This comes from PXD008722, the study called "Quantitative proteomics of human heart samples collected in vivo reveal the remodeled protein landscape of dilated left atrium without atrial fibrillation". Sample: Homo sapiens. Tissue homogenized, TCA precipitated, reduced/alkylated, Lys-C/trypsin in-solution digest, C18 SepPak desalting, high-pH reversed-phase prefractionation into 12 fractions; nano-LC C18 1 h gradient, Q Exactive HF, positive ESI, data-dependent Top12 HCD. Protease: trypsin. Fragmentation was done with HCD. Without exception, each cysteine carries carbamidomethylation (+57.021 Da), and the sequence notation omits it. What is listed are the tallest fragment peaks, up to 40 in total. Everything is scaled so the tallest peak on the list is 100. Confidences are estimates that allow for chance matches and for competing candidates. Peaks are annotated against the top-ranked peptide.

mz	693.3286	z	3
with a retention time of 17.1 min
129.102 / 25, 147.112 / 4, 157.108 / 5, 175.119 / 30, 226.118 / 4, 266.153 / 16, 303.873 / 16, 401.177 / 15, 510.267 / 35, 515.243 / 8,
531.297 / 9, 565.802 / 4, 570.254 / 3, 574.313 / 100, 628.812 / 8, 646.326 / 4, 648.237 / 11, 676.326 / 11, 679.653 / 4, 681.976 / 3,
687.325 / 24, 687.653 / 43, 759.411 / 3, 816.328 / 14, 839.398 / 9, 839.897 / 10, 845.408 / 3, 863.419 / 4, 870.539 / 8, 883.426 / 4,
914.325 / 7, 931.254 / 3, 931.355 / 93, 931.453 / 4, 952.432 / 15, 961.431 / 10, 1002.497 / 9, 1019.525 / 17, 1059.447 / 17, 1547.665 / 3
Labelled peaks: y1 +R at 175.12 | y4 +EAR at 531.30 | y4++ at 266.15 | y5 +D at 646.33 | y6 +I at 759.41 | y8 +PY at 1019.53 | y8++ at 510.27 | y9++ +K at 574.31 | y14++ at 839.40 | y16++ +ED at 961.43 | b3 +RED at 401.18 | b5 +CS at 648.24 | b7 +PA at 816.33 | b8 +D at 931.36 | b9 +K at 1059.45 | b13 at 1547.67 | b16++ +EAR at 952.43 | y1-H2O at 157.11 | y8-NH3 at 1002.50 | y9-NH3++ at 565.80 | b8-NH3 at 914.33 | prec-H2O+++ at 687.33 | prec-NH3+++ at 687.65 | y14++ isotope at 839.90
Proposed sequence: REDCSPADKPYIDEARR
Posterior probability: 0.99
Formula: C85H136N28O31S | Theoretical neutral mass: 2076.9647 Da | Precursor error: -0.4 ppm | Matched intensity: 82% | Bonds covered: 10 of 16 | Taxon: Homo sapiens | Neutral mass: 2076.964 Da